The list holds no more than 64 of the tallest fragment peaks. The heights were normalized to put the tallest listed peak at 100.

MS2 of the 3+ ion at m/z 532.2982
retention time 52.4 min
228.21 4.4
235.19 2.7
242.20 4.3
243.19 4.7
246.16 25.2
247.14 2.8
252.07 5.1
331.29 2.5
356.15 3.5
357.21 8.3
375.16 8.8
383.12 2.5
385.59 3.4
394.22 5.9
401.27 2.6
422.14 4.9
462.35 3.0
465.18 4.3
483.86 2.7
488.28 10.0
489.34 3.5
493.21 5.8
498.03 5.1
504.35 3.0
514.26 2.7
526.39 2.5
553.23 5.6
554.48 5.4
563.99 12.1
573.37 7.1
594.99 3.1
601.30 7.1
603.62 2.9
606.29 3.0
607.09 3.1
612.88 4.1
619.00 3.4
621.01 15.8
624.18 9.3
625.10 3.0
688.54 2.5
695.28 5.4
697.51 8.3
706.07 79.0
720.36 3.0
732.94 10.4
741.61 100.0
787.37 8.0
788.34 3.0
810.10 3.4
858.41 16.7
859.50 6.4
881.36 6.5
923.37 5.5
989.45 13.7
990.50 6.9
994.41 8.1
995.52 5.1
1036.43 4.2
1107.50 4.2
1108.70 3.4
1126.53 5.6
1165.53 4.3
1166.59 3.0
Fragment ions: y2 at 246.16, y3 at 375.16, y4 at 488.28, y5 at 601.30, y6 at 787.37, y7 at 858.41, y8 at 989.45, y9 at 1126.53, y9²⁺ at 563.99, y10²⁺ at 621.01, y12²⁺ at 706.07, y13²⁺ at 741.61, b3 at 242.20, b6 at 606.29, b9 at 994.41, b10 at 1107.50, y3-H2O at 357.21, y12-NH3²⁺ at 697.51, y4 isotope at 489.34, y6 isotope at 788.34, y7 isotope at 859.50, y8 isotope at 990.50, b9 isotope at 995.52, b10 isotope at 1108.70
Proposed peptide: IAGINHMAWLLEVK
Certainty: 99%
Other candidates: none found
Calculated monoisotopic mass: 1593.8701 Da; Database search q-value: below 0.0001; Taxon: Bacillus subtilis; Precursor neutral mass: 1593.873 Da; Residues whose order the peaks leave open: V13-K14

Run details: Organism(s): Bacillus subtilis subsp. subtilis NCIB 3610 = ATCC 6051 = DSM 10. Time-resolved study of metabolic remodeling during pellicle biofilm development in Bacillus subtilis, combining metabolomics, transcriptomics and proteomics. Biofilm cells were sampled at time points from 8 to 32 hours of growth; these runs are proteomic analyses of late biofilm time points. Experimental condition: strain: NCIB 3610; material: pellicle biofilm cells; time: 32 h. Digestion enzyme: trypsin. These are HCD spectra. Fragments were measured at unit resolution, so match them within 0.5 m/z.